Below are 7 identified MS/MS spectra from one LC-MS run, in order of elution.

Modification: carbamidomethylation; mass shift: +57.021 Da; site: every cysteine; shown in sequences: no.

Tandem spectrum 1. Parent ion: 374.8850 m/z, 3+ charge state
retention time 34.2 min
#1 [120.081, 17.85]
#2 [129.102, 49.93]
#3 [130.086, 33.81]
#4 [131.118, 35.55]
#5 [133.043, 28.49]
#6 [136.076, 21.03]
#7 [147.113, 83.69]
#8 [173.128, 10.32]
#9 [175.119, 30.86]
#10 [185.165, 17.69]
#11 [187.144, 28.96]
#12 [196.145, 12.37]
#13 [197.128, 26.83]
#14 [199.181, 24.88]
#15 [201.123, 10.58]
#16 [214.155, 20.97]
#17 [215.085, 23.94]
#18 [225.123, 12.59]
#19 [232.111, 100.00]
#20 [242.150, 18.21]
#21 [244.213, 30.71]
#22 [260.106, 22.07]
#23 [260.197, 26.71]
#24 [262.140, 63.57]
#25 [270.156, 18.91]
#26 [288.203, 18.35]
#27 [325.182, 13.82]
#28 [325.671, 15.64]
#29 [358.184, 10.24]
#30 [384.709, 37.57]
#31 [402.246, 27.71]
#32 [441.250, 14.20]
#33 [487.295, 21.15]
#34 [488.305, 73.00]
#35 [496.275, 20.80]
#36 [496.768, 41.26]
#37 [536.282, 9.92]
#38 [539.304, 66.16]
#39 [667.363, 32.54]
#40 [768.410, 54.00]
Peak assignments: 175.12: y(1), 214.16: a(2), 225.12: b(2)-NH3, 242.15: b(2), 270.16: y(4)²⁺, 288.20: y(2), 325.67: y(5)-NH3²⁺, 384.71: y(6)²⁺, 402.25: y(3), 441.25: y(7)²⁺, 496.28: y(8)-H2O²⁺, 496.77: y(8)-NH3²⁺, 539.30: y(4), 667.36: y(5), 768.41: y(6)
Call: LQITQHNIR (near certain)
Molecular formula: C48H83N17O14

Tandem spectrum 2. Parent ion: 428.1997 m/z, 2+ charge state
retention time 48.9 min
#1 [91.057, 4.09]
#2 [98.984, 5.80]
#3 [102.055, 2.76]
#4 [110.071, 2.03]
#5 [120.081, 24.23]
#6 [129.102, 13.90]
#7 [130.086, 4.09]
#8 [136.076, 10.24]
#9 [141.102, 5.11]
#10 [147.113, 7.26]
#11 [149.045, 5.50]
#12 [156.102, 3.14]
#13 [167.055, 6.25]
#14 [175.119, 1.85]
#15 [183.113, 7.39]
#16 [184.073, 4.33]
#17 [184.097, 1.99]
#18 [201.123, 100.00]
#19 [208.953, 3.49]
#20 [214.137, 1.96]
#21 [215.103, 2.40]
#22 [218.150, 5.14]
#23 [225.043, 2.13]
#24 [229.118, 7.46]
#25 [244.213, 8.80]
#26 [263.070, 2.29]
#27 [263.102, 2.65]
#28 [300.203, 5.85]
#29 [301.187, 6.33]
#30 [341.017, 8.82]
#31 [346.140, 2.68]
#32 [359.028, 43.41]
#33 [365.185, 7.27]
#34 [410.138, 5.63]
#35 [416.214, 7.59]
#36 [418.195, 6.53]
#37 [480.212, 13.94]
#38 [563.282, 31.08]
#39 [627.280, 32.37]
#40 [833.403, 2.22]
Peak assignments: 120.08: imm(F), 129.10: y(1)-H2O, 130.09: y(1)-NH3, 147.11: y(1), 201.12: a(2), 218.15: y(2), 229.12: b(2), 263.07: int. DM(ox), 263.10: int. FD, 301.19: y(3)-CH4SO, 365.19: y(3), 410.14: int. FDM(ox), 416.21: y(4)-CH4SO, 480.21: y(4), 563.28: y(5)-CH4SO, 627.28: y(5)
Call: DLFDM(ox)AK (near certain)
Molecular formula: C37H58N8O13S

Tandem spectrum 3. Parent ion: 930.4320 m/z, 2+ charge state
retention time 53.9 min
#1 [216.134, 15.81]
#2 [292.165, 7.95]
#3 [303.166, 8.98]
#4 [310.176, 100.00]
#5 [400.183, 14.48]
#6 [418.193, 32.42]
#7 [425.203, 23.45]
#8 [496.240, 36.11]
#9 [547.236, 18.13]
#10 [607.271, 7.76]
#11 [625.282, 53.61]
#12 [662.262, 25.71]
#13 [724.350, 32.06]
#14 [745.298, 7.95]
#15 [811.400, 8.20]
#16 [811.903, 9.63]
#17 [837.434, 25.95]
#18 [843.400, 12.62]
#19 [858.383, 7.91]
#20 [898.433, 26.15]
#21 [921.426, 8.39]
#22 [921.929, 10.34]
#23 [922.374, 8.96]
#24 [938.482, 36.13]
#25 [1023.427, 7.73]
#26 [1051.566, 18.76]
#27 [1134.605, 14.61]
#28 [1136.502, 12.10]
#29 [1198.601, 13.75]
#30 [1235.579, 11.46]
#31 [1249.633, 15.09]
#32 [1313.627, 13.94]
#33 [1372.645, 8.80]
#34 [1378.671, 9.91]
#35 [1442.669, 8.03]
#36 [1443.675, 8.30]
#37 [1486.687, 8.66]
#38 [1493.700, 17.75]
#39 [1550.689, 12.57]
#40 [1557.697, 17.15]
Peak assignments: 216.13: int. SK, 292.17: y(2)-H2O, 303.17: b(3), 310.18: y(2), 400.18: b(4)-H2O, 418.19: b(4), 425.20: y(3), 496.24: y(4), 547.24: b(5), 607.27: y(5)-H2O, 625.28: y(5), 662.26: b(6), 724.35: y(6), 745.30: b(7)-CH4SO, 811.40: y(14)-CH4SO²⁺, 811.90: y(14)-CH4SO²⁺+i, 837.43: y(7), 843.40: y(14)²⁺, 858.38: b(8)-CH4SO, 898.43: precursor-CH4SO²⁺, 921.43: precursor-H2O²⁺, 921.93: precursor-H2O²⁺+i, 922.37: b(8), 938.48: y(8), 1023.43: b(9), 1051.57: y(9), 1134.61: y(10)-CH4SO, 1198.60: y(10), 1235.58: b(11), 1249.63: y(11)-CH4SO, 1313.63: y(11), 1378.67: y(12)-CH4SO, 1442.67: y(12), 1443.68: y(12)+i, 1486.69: b(14)-CH4SO, 1493.70: y(13)-CH4SO, 1550.69: b(14), 1557.70: y(13)
Call: SSKDEDM(ox)LTLVEADYK (near certain)
Molecular formula: C78H126N18O32S

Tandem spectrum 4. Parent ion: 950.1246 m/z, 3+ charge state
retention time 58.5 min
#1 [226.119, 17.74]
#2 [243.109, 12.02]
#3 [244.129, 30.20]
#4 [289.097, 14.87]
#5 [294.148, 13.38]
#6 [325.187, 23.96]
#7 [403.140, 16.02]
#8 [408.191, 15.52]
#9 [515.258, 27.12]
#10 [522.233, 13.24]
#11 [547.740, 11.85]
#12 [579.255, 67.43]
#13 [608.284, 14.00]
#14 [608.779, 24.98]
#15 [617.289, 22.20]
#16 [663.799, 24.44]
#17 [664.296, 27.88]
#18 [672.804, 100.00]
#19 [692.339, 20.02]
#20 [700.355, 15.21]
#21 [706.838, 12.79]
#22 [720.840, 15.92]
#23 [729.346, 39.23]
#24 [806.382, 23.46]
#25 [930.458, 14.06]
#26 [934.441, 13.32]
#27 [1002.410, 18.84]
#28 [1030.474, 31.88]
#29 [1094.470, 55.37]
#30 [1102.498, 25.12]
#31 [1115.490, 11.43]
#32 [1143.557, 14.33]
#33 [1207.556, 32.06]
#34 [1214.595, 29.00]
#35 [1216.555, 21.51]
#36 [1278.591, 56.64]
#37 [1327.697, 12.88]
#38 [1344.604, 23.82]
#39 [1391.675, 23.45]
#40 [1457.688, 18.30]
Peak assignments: 226.12: b(3)-H2O, 243.11: int. NQ, 244.13: b(3), 289.10: int. CQ, 294.15: y(2), 325.19: b(4)-H2O, 403.14: int. CQN, 408.19: y(3), 515.26: y(5)-CH4SO, 522.23: y(4), 547.74: y(9)²⁺, 579.26: y(5), 608.78: b(13)²⁺, 663.80: b(14)-H2O²⁺, 664.30: b(14)-NH3²⁺, 672.80: b(14)²⁺, 692.34: y(6), 700.36: b(8), 720.84: b(15)-NH3²⁺, 729.35: b(15)²⁺, 806.38: y(7), 930.46: b(10), 934.44: y(8), 1030.47: y(9)-CH4SO, 1094.47: y(9), 1102.50: b(12), 1143.56: y(10)-CH4SO, 1207.56: y(10), 1214.60: y(11)-CH4SO, 1278.59: y(11), 1344.60: b(14), 1391.68: y(12), 1457.69: b(15)
Call: AATVGKGDTEGDNQLIAICQNIGNNM(ox)K (near certain)
Molecular formula: C115H194N36O44S2

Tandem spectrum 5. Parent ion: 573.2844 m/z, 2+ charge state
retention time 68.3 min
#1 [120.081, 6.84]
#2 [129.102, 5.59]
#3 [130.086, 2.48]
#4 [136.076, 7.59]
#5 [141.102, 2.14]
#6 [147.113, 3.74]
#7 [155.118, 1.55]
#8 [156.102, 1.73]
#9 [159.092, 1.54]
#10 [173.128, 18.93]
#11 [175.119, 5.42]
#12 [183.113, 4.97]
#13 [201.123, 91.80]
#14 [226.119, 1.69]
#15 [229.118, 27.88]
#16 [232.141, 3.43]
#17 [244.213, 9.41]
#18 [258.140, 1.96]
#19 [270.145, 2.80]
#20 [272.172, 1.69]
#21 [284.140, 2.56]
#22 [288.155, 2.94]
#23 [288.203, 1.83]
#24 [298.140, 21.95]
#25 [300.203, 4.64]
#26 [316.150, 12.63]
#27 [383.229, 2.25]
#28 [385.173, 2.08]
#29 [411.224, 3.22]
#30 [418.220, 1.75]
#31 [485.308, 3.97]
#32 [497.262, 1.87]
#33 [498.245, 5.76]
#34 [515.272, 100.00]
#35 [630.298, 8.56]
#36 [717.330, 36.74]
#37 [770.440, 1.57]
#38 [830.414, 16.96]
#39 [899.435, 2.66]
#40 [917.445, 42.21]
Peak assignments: 159.09: imm(W), 175.12: y(1), 201.12: a(2), 229.12: b(2), 232.14: y(2), 284.14: int. PW, 288.16: a(3), 298.14: b(3)-H2O, 316.15: b(3), 411.22: b(4)-H2O, 418.22: y(3), 497.26: y(4)-H2O, 498.25: y(4)-NH3, 515.27: y(4), 630.30: y(5), 717.33: y(6), 830.41: y(7), 899.44: y(8)-H2O, 917.45: y(8)
Call: DLSLSDPWGR (near certain)
Molecular formula: C50H76N14O17

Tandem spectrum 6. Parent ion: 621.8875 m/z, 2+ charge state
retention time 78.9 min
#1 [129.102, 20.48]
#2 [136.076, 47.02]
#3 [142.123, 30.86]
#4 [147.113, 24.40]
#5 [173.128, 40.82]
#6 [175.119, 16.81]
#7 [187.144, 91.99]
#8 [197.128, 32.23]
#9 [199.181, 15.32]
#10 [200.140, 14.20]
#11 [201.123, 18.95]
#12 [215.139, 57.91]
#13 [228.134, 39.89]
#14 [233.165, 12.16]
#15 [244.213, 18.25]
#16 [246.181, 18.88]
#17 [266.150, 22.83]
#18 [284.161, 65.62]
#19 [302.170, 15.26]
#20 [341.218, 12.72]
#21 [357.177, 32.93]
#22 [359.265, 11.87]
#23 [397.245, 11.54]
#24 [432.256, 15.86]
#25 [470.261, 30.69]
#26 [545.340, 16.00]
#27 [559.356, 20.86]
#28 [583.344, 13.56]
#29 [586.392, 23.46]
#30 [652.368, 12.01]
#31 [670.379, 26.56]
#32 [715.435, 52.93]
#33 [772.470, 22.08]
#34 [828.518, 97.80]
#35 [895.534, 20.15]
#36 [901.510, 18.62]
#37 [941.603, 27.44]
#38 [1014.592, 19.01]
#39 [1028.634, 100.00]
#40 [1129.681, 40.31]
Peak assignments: 129.10: y(1)-H2O, 147.11: y(1), 173.13: int. SI-CO, 187.14: a(2), 197.13: b(2)-H2O, 200.14: int. NL-CO, 201.12: int. SI, 215.14: b(2), 228.13: int. NL, 246.18: y(2), 284.16: b(3)-H2O, 302.17: b(3), 341.22: int. NLI, 357.18: int. LEN, 359.27: y(3), 397.25: b(4)-H2O, 470.26: int. ILEN, 586.39: y(5), 715.44: y(6), 828.52: y(7), 941.60: y(8), 1028.63: y(9), 1129.68: y(10)
Call: ITSILENLIVK (near certain)
Molecular formula: C57H103N13O17

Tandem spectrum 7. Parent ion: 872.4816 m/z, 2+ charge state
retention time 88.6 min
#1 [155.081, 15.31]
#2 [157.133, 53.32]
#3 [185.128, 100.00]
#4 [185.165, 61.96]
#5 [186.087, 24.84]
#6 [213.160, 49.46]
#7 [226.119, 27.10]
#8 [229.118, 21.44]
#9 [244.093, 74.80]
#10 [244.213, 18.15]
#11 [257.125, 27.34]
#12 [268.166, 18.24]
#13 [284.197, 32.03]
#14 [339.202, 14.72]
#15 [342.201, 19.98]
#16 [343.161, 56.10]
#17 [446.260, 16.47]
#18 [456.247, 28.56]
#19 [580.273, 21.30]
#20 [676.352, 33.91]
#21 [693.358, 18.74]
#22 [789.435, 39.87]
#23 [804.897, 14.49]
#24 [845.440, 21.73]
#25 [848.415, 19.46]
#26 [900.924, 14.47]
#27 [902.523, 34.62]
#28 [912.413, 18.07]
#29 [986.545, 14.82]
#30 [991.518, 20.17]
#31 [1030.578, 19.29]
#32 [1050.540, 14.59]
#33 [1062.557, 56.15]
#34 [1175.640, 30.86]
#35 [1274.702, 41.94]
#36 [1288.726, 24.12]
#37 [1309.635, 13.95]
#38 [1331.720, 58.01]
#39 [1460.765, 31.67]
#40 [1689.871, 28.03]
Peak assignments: 157.13: a(2), 185.13: b(2), 284.20: b(3), 342.20: int. LVE, 446.26: y(4), 676.35: y(6), 789.44: y(7), 902.52: y(8), 1030.58: y(9), 1274.70: y(11), 1331.72: y(12), 1460.77: y(13)
Call: ALVEGPFQLLTEAVEK (near certain)
Molecular formula: C80H130N18O25

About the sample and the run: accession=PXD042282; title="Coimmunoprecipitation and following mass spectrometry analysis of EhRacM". Biological source: Entamoeba histolytica HM-1:IMSS. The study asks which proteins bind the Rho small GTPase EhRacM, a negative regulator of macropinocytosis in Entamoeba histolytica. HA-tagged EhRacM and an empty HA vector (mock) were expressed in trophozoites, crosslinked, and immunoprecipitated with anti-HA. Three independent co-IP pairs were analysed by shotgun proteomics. Experimental condition: strain: HM-1:IMSS; material: trophozoites; genotype: empty vector (pEhEx-HA mock); treatment: DSP crosslinking; medium: BIS medium; extract: anti-HA co-immunoprecipitation eluate. Protease: trypsin. What were the spectra measured on? Orbitrap Fusion Lumos.